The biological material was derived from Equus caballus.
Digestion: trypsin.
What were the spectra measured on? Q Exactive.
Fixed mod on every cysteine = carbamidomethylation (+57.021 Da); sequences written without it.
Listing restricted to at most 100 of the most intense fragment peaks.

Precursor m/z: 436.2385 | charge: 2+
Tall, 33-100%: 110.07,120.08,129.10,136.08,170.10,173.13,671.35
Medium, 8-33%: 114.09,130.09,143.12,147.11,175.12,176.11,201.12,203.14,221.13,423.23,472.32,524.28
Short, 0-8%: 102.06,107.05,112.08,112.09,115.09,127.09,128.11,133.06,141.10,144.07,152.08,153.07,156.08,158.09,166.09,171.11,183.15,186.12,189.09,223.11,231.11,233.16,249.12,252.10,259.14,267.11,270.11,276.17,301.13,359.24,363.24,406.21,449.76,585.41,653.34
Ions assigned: y1 (175.12) | y2 (276.17) | y4 (524.28) | y5 (671.35) | b2 (201.12) | y1-17 (158.09) | y2-17 (259.14) | y5-18 (653.34) | a2 (173.13) | internal FT-28 (221.13) | internal FT-18 (231.11) | internal FT (249.12) | immonium R-17 (112.09) | immonium F (120.08)
Candidate sequences: {"ISFFTTR": "80%", "ISFTFTR": "10%"}
Observed mass: 870.462 Da